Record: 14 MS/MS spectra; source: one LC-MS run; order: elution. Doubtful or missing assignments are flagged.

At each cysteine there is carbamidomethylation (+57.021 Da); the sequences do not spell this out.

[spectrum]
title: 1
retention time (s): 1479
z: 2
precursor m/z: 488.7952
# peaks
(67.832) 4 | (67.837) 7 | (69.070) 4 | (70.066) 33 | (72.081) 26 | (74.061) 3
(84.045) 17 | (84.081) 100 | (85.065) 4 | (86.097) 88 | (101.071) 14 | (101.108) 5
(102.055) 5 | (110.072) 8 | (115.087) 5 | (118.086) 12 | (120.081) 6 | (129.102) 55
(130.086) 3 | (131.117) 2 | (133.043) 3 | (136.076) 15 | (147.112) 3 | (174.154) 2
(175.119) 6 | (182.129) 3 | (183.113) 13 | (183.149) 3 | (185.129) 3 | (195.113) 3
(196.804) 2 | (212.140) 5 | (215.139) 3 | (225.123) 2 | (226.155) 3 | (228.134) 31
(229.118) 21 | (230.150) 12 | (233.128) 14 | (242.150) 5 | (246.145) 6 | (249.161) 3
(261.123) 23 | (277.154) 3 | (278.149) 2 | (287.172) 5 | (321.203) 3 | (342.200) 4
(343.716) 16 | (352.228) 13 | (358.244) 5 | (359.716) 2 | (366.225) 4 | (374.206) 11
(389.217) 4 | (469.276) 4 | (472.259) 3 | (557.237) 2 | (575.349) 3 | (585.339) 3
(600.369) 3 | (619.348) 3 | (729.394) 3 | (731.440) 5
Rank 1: unknown
Measured neutral mass: 975.576 Da

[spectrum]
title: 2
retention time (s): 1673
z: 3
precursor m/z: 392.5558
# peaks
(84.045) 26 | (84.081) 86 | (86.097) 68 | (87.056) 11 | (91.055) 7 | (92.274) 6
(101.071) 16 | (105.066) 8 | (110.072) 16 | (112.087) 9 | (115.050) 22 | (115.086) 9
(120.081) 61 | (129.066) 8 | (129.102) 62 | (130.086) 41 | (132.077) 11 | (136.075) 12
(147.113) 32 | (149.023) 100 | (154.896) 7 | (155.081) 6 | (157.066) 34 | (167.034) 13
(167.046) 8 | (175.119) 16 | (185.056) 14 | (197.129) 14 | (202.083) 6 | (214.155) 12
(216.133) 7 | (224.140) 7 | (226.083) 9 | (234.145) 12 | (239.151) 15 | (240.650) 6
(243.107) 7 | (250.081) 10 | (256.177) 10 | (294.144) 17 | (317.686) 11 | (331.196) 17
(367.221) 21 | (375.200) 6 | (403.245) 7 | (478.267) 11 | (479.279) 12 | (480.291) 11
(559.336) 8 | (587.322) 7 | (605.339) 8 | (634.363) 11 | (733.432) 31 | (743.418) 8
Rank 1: SNQIVRFPSK
Estimated probability: 99%
Calculated monoisotopic mass: 1174.6459 Da
Precursor mass error: -0.2 ppm
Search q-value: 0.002
Measured neutral mass: 1174.646 Da
Termini: one end was not made by the enzyme
Residues the ladder does not order: S1-N2, Q3-I4
Ion assignments:
* 147.11 = y1
* 234.15 = y2
* 331.20 = y3
* 478.27 = y4
* 634.36 = y5
* 317.69 = y5^2
* 733.43 = y6
* 367.22 = y6^2
* 202.08 = b2
* 129.10 = y1-18
* 130.09 = y1-17
* 216.13 = y2-18
* 479.28 = y8-17^2
* 185.06 = b2-17
* 403.25 = int VRF
* 84.05 = immonium Q-17
* 84.08 = immonium K-17
* 86.10 = immonium L/I
* 87.06 = immonium N
* 101.07 = immonium Q
* 112.09 = immonium R-17
* 120.08 = immonium F

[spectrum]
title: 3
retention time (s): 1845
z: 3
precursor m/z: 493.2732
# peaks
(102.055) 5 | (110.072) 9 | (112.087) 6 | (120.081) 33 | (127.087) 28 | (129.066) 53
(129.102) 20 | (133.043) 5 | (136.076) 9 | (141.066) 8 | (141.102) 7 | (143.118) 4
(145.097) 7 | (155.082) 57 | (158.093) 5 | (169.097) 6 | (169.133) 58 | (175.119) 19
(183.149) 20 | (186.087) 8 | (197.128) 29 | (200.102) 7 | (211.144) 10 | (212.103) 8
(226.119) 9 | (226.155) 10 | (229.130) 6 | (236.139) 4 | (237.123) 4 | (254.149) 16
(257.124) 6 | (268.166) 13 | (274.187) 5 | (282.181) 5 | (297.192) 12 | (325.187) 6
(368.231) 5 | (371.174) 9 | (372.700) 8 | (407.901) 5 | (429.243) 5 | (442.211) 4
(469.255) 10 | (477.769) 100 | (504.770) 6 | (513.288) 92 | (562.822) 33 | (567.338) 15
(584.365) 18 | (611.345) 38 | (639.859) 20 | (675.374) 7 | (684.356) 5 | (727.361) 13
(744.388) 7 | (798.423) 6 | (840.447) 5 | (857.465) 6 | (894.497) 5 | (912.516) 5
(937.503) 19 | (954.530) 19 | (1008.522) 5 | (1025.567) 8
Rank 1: GAAGPVAPLCPGRVR
Estimated probability: 99%
Calculated monoisotopic mass: 1476.7984 Da
Precursor mass error: -0.4 ppm
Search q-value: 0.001
Measured neutral mass: 1476.798 Da
Termini: one end was not made by the enzyme
Residues the ladder does not order: G1-A2, P11-R13
Ion assignments:
* 175.12 = y1
* 274.19 = y2
* 584.37 = y5
* 744.39 = y6
* 372.70 = y6^2
* 429.24 = y7^2
* 954.53 = y8
* 477.77 = y8^2
* 1025.57 = y9
* 513.29 = y9^2
* 562.82 = y10^2
* 611.35 = y11^2
* 639.86 = y12^2
* 675.37 = y13^2
* 129.07 = b2
* 200.10 = b3
* 257.12 = b4
* 158.09 = y1-17
* 567.34 = y5-17
* 727.36 = y6-17
* 840.45 = y7-17
* 937.50 = y8-17
* 469.26 = y8-17^2
* 504.77 = y9-17^2
* 229.13 = a4
* 127.09 = int GP-28
* 141.10 = int AP-28
* 155.08 = int GP
* 169.10 = int AP
* 169.13 = int PV-28
* 183.15 = int PL-28
* 197.13 = int PV
* 211.14 = int PL
* 226.12 = int AGP
* 254.15 = int GPV
* 268.17 = int PVA
* 282.18 = int APL
* 325.19 = int AGPV
* 371.17 = int PLC
* 442.21 = int APLC
* 112.09 = immonium R-17
* 133.04 = immonium C(cam)

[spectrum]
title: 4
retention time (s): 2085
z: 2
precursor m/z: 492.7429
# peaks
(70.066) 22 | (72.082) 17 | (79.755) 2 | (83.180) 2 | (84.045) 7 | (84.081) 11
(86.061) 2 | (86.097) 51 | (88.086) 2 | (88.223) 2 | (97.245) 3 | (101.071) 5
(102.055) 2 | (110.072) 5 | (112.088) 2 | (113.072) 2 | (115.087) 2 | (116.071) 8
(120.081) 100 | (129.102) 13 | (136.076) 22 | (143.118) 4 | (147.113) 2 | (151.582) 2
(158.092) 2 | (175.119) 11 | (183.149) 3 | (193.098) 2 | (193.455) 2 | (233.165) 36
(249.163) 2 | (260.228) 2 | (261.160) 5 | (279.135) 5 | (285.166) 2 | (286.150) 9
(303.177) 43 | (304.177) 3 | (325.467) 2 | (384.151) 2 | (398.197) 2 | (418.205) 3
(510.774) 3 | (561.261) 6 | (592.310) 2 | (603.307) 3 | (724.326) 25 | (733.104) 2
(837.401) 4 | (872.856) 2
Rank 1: FLYE[Methyl]DQR
Estimated probability: 90%
Calculated monoisotopic mass: 983.4712 Da
Precursor mass error: +0.0 ppm
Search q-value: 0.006
Measured neutral mass: 983.471 Da
Residues the ladder does not order: F1-L2
Ion assignments:
* 175.12 = y1
* 303.18 = y2
* 418.21 = y3
* 561.26 = y4
* 724.33 = y5
* 261.16 = b2
* 158.09 = y1-17
* 285.17 = y2-18
* 286.15 = y2-17
* 233.17 = a2
* 84.05 = immonium Q-17
* 86.10 = immonium L/I
* 101.07 = immonium Q
* 112.09 = immonium R-17
* 120.08 = immonium F
* 136.08 = immonium Y

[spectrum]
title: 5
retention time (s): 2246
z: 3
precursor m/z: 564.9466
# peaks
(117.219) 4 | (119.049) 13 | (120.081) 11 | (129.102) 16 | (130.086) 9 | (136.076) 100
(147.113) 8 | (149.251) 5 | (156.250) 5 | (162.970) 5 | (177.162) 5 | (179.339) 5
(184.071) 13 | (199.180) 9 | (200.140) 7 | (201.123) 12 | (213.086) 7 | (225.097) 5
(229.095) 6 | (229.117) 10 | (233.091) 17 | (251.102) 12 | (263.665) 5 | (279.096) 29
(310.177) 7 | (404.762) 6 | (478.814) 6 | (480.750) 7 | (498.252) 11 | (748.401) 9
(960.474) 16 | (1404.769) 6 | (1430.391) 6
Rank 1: YDLINNPDIHSTYK
Estimated probability: 90%
Calculated monoisotopic mass: 1691.8155 Da
Precursor mass error: +1.5 ppm
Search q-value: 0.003
Measured neutral mass: 1691.818 Da
Termini: one end was not made by the enzyme
Residues the ladder does not order: Y1-D2, L3-N6, P7-D8, I9-H10, S11-T12
Ion assignments:
* 147.11 = y1
* 310.18 = y2
* 498.25 = y4
* 748.40 = y6
* 960.47 = y8
* 480.75 = y8^2
* 279.10 = b2
* 129.10 = y1-18
* 130.09 = y1-17
* 251.10 = a2
* 201.12 = int DL-28
* 213.09 = int PD
* 225.10 = int HS
* 229.10 = int NN
* 229.12 = int DL
* 136.08 = immonium Y

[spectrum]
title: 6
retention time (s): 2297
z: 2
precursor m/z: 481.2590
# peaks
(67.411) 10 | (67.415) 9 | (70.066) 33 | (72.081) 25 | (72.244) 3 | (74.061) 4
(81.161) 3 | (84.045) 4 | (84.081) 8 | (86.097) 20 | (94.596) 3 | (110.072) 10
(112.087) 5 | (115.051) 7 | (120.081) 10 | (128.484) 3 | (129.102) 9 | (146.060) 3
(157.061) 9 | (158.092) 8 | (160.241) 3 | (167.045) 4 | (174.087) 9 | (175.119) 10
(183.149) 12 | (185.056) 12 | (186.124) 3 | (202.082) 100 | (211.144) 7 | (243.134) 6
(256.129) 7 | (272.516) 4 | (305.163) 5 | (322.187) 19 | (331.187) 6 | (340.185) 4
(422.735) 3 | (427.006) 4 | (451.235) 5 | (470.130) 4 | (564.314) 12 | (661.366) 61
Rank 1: SNVPLEFR
Estimated probability: 99%
Calculated monoisotopic mass: 960.5029 Da
Precursor mass error: +0.6 ppm
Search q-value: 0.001
Measured neutral mass: 960.503 Da
Termini: one end was not made by the enzyme
Residues the ladder does not order: S1-N2
Ion assignments:
* 175.12 = y1
* 322.19 = y2
* 451.24 = y3
* 564.31 = y4
* 661.37 = y5
* 331.19 = y5^2
* 202.08 = b2
* 158.09 = y1-17
* 305.16 = y2-17
* 185.06 = b2-17
* 174.09 = a2
* 183.15 = int PL-28
* 211.14 = int PL
* 243.13 = int LE
* 340.19 = int PLE
* 70.07 = immonium P
* 72.08 = immonium V
* 84.05 = immonium E-18
* 86.10 = immonium L/I
* 112.09 = immonium R-17
* 120.08 = immonium F

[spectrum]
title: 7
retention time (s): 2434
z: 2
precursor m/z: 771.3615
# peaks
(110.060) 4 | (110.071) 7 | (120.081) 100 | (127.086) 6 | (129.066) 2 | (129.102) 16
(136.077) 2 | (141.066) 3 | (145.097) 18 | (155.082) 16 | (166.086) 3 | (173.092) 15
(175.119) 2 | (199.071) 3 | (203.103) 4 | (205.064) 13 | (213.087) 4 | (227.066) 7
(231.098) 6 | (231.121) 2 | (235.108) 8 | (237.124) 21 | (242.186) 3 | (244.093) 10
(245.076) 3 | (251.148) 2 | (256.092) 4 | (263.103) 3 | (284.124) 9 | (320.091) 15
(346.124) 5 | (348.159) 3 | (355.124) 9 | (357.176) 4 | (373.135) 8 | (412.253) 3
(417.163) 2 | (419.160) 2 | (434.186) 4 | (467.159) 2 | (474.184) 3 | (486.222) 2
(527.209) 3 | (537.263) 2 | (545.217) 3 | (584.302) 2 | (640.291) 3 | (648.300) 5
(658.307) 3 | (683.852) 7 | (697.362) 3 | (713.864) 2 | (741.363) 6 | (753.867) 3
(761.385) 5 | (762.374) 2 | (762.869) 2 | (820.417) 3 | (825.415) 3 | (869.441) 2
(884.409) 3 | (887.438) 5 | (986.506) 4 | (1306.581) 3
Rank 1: ATEDQLKTVM[Oxidation]GDFA
Estimated probability: 99%
Calculated monoisotopic mass: 1540.7079 Da
Precursor mass error: +0.3 ppm
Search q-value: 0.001
Measured neutral mass: 1540.708 Da
Termini: one end was not made by the enzyme
Residues the ladder does not order: A1-T2, E3-D4, K7-T8, M10-D12, F13-A14
Ion assignments:
* 237.12 = y2
* 884.41 = y8
* 173.09 = b2
* 417.16 = b4
* 545.22 = b5
* 658.31 = b6
* 887.44 = b8
* 986.51 = b9
* 820.42 = y8-64
* 155.08 = b2-18
* 284.12 = b3-18
* 527.21 = b5-18
* 640.29 = b6-18
* 869.44 = b8-18
* 145.10 = a2
* 203.10 = int TE-28
* 205.06 = int M[Oxidation]G
* 213.09 = int TE-18
* 227.07 = int ED-18
* 231.10 = int TE
* 235.11 = int DF-28
* 242.19 = int LK
* 244.09 = int DQ
* 245.08 = int ED
* 263.10 = int DF
* 320.09 = int M[Oxidation]GD
* 346.12 = int TED
* 348.16 = int TVM[Oxidation]
* 355.12 = int EDQ-18
* 357.18 = int DQL
* 373.14 = int EDQ
* 419.16 = int VM[Oxidation]GD
* 467.16 = int M[Oxidation]GDF
* 474.18 = int TEDQ
* 486.22 = int EDQL
* 120.08 = immonium F

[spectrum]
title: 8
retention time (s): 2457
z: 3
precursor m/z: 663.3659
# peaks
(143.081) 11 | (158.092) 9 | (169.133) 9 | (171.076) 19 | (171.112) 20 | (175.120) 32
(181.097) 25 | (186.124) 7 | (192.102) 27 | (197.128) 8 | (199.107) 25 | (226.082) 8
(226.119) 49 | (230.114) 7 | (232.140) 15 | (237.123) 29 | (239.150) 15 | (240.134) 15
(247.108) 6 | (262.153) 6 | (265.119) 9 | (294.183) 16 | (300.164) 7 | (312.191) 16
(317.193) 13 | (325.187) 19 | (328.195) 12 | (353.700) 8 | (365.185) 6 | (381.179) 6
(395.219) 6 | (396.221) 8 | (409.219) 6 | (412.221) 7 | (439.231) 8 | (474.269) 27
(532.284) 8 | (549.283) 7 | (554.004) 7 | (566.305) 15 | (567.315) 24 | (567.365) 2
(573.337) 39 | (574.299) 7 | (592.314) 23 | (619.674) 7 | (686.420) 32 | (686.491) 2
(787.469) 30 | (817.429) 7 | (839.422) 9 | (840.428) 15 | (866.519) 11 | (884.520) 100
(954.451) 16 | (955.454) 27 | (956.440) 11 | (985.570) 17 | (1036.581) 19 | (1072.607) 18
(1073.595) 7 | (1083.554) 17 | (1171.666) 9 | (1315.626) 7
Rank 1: YTQKAPQVSTPTLVE[Methyl]AAR[Methyl]
Estimated probability: 85%
Calculated monoisotopic mass: 1987.0738 Da
Precursor mass error: +1.0 ppm
Measured neutral mass: 1987.076 Da
Residues the ladder does not order: Y1-T2, Q3-A5, P6-Q7, E15-R18
Ion assignments:
* 474.27 = y4
* 573.34 = y5
* 686.42 = y6
* 787.47 = y7
* 884.52 = y8
* 985.57 = y9
* 1072.61 = y10
* 1171.67 = y11
* 265.12 = b2
* 592.31 = b5
* 817.43 = b7
* 409.22 = b7^2
* 866.52 = y8-18
* 247.11 = b2-18
* 574.30 = b5-18
* 237.12 = a2
* 365.19 = a3
* 294.18 = int PTL-18
* 312.19 = int PTL
* 325.19 = int PQV
* 412.22 = int PQVS

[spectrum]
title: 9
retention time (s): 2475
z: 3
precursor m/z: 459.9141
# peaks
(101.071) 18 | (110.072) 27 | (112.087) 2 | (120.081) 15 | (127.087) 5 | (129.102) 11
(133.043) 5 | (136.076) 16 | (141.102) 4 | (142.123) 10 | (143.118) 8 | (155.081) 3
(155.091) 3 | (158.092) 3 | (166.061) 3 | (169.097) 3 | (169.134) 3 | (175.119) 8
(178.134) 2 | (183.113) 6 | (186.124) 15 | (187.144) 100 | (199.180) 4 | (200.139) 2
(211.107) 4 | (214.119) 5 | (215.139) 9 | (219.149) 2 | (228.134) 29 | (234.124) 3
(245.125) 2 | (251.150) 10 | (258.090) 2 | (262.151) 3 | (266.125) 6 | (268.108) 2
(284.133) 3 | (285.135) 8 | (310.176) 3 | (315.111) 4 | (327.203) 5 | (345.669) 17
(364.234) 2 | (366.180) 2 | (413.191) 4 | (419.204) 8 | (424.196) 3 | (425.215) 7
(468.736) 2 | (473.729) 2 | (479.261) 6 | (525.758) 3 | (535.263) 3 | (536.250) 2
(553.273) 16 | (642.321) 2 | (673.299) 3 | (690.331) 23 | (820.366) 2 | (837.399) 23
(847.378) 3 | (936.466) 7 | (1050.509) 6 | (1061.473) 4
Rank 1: TIINVFHQYSR
Estimated probability: 99%
Calculated monoisotopic mass: 1376.7201 Da
Precursor mass error: +0.3 ppm
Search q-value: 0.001
Measured neutral mass: 1376.720 Da
Termini: one end was not made by the enzyme
Residues the ladder does not order: T1-I2
Ion assignments:
* 175.12 = y1
* 262.15 = y2
* 425.22 = y3
* 553.27 = y4
* 690.33 = y5
* 345.67 = y5^2
* 837.40 = y6
* 419.20 = y6^2
* 936.47 = y7
* 468.74 = y7^2
* 1050.51 = y8
* 525.76 = y8^2
* 215.14 = b2
* 158.09 = y1-17
* 245.13 = y2-17
* 535.26 = y4-18
* 536.25 = y4-17
* 673.30 = y5-17
* 820.37 = y6-17
* 187.14 = a2
* 186.12 = int NV-28
* 200.14 = int IN-28
* 214.12 = int NV
* 228.13 = int IN
* 266.13 = int HQ
* 285.14 = int FH
* 327.20 = int INV
* 413.19 = int FHQ
* 101.07 = immonium Q
* 110.07 = immonium H
* 112.09 = immonium R-17
* 120.08 = immonium F
* 136.08 = immonium Y

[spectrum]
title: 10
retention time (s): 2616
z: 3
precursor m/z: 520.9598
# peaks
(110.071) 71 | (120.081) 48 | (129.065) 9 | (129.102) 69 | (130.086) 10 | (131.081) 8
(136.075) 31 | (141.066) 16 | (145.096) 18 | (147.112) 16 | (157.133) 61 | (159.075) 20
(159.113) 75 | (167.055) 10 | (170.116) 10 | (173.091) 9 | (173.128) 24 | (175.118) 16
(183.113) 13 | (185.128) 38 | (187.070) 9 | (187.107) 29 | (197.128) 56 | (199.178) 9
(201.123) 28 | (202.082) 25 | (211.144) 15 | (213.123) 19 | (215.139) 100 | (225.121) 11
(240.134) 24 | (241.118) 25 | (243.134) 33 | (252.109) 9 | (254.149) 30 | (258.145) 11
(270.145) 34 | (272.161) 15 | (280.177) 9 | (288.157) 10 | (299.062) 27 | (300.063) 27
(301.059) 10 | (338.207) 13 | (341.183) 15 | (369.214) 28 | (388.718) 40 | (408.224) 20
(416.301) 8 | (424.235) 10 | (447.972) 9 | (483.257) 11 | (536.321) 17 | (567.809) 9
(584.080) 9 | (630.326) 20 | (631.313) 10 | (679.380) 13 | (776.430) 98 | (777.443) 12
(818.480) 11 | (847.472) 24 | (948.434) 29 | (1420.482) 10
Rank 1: ELLASVTAPE[Methyl]KNFK
Estimated probability: 90%
Calculated monoisotopic mass: 1559.8559 Da
Precursor mass error: +1.1 ppm
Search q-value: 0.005
Measured neutral mass: 1559.858 Da
Residues the ladder does not order: E1-L2, L3-A4, S5-T7, N12-F13
Ion assignments:
* 147.11 = y1
* 408.22 = y3
* 536.32 = y4
* 679.38 = y5
* 776.43 = y6
* 388.72 = y6^2
* 847.47 = y7
* 424.24 = y7^2
* 567.81 = y10^2
* 243.13 = b2
* 129.10 = y1-18
* 130.09 = y1-17
* 225.12 = b2-18
* 338.21 = b3-18
* 215.14 = a2
* 240.13 = int ASV-18
* 254.15 = int LAS-18
* 258.15 = int ASV
* 270.15 = int TAP
* 272.16 = int LAS
* 288.16 = int SVT
* 369.21 = int PE[Methyl]K
* 483.26 = int PE[Methyl]KN
* 630.33 = int PE[Methyl]KNF
* 120.08 = immonium F

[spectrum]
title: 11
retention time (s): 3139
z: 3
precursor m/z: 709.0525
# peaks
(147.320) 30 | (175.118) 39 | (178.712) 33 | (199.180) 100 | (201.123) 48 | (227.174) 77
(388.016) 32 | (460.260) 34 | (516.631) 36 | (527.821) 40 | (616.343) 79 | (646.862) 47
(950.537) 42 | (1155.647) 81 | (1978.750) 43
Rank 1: LLSLYNEHGIQQLGVEVGR
Estimated probability: 90%
Calculated monoisotopic mass: 2124.1328 Da
Precursor mass error: +1.4 ppm
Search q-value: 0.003
Measured neutral mass: 2124.136 Da
Termini: one end was not made by the enzyme
Residues the ladder does not order: S3-E7, G9-L13, G14-V15, E16-G18
Ion assignments:
* 175.12 = y1
* 460.26 = y4
* 616.34 = y6
* 1155.65 = y11
* 646.86 = y12^2
* 227.17 = b2
* 199.18 = a2
* 201.12 = int LS

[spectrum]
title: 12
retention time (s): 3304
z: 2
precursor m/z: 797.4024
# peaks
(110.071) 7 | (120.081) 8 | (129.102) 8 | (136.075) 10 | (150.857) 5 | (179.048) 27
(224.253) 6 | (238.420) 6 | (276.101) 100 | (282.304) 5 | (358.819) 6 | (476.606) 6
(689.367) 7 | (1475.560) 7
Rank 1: LYQGNLAVTTLGSPC
Estimated probability: 60%
Measured neutral mass: 1592.790 Da
Ion assignments:
* 179.05 = y1
* 276.10 = y2
* 689.37 = b6
* 136.08 = immonium Y

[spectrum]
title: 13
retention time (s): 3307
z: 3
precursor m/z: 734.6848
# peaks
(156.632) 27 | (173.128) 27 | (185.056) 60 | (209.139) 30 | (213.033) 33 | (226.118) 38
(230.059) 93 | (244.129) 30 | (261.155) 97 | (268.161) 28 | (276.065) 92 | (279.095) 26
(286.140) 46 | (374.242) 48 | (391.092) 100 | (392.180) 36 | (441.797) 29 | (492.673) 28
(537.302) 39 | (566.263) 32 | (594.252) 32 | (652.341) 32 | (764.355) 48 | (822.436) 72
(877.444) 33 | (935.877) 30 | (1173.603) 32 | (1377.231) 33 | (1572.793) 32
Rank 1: CDDPETEHVALIAVDYLNK
Estimated probability: 90%
Calculated monoisotopic mass: 2201.0310 Da
Precursor mass error: +0.7 ppm
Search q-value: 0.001
Measured neutral mass: 2201.033 Da
Termini: one end was not made by the enzyme
Residues the ladder does not order: C1-D2, P4-H8, V9-I12, A13-V14, N18-K19
Ion assignments:
* 261.16 = y2
* 374.24 = y3
* 537.30 = y4
* 652.34 = y5
* 822.44 = y7
* 276.07 = b2
* 391.09 = b3
* 492.67 = b8^2
* 244.13 = y2-17
* 279.10 = int DY
* 286.14 = int AVD
* 392.18 = int DYL
* 594.25 = int PETEH

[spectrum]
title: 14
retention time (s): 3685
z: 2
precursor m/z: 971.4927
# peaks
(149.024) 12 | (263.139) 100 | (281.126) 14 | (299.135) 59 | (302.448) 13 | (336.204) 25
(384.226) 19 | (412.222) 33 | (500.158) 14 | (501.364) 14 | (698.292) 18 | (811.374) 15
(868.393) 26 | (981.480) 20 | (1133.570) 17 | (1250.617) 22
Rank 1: VVHCSDLGLTSVPSNIPF
Estimated probability: 90%
Calculated monoisotopic mass: 1940.9666 Da
Precursor mass error: +2.2 ppm
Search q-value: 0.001
Measured neutral mass: 1940.971 Da
Termini: one end was not made by the enzyme
Residues the ladder does not order: V1-H3, C4-D6, T10-I16, P17-F18
Ion assignments:
* 263.14 = y2
* 336.20 = b3
* 698.29 = b6
* 811.37 = b7
* 868.39 = b8
* 981.48 = b9
* 1250.62 = b12-18
* 281.13 = int PSN-18
* 299.14 = int PSN
* 500.16 = int HCSD

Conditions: The sample was taken from Rattus rattus. Recorded for this sample: material: limb bone; extract: acid-insoluble guanidine hydrochloride extract. The proteins had been digested by trypsin. MS used: Q Exactive HF.